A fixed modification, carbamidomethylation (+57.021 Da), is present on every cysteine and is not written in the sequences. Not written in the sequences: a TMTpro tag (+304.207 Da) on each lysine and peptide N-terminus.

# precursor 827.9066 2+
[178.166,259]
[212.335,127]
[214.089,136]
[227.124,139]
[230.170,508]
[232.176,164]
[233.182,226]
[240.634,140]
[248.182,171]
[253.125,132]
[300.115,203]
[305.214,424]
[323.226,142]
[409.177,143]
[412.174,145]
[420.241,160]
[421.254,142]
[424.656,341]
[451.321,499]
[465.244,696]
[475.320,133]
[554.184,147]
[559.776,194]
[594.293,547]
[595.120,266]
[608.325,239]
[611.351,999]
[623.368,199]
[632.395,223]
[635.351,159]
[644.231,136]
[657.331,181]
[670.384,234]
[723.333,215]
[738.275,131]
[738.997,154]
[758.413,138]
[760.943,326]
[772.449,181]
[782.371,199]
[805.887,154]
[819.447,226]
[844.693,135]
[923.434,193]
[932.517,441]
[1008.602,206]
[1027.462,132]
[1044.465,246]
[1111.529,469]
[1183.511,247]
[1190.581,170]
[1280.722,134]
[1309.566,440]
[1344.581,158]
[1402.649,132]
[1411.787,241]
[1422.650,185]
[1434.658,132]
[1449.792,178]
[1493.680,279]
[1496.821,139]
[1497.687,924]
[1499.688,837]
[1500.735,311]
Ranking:
  CEESSFCK, 98%
Modified residues: only the fixed ones
Explained intensity: 24%
Bonds covered: 6 of 7
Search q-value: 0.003
Species: Homo sapiens
Measured neutral mass: 1653.799 Da
Cleavage: one end was not made by the enzyme
Assigned peaks:
451.321,y1
611.351,y2
758.413,y3
1190.581,y7
465.244,b1
594.293,b2
723.333,b3
1044.465,b6
305.214,tag ion

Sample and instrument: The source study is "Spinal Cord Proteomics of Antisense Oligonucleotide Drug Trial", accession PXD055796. Derived from Homo sapiens. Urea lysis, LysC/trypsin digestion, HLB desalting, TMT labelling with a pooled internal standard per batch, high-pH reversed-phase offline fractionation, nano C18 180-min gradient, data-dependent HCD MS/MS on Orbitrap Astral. Conditions of this sample: run type: fraction series; material: spinal cord tissue; extract: high-pH reversed-phase peptide fraction; fraction: 62. The proteins were cleaved with trypsin. Tandem mass spectra were obtained on Orbitrap Astral by means of HCD fragmentation.